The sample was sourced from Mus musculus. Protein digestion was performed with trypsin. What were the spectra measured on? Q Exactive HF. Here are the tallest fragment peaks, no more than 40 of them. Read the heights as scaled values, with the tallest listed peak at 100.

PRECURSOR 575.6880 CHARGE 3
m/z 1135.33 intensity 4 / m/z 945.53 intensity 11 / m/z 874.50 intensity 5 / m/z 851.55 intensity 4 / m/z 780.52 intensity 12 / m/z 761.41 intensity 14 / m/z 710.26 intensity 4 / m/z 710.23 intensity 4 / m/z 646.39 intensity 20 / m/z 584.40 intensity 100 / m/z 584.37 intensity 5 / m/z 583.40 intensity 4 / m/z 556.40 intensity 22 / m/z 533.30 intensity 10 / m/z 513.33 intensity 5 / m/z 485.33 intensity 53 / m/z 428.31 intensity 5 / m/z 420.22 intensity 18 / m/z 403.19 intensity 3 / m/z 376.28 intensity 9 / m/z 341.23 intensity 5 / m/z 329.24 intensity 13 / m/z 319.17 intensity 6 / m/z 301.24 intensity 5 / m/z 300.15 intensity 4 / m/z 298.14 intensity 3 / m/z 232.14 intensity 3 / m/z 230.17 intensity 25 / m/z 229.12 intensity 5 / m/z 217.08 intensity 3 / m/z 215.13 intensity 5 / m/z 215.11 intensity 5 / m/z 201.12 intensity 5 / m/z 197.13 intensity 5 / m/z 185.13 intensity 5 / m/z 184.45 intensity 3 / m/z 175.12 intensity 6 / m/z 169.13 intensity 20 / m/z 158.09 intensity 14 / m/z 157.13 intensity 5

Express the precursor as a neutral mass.
A neutral mass of 1724.042 Da follows from (m/z − 1.00728) × 3.

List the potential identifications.
[+229.1629]-VVGVPVALDLITSGR, confident, 99%

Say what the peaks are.
175.12 is y1 +R, 232.14 is y2 +G, 319.17 is y3 +S, 420.22 is y4 +T, 533.30 is y5 +I, 646.39 is y6 +L, 761.41 is y7 +D, 874.50 is y8 +L, 945.53 is y9 +A, 329.24 is b1 +[+229.1629]-V, 428.31 is b2 +V, 485.33 is b3 +G, 584.40 is b4 +V, 780.52 is b6 +PV, 851.55 is b7 +A, 158.09 is y1-NH3, 215.11 is y2-NH3, 403.19 is y4-NH3, 301.24 is a1, 556.40 is a4, 157.13 is internal AL-CO, 169.13 is internal VP-CO, 185.13 is internal AL, 197.13 is internal VP, 201.12 is internal LD-CO, 229.12 is internal LD, 300.15 is internal ALD, 230.17 is cleaved tag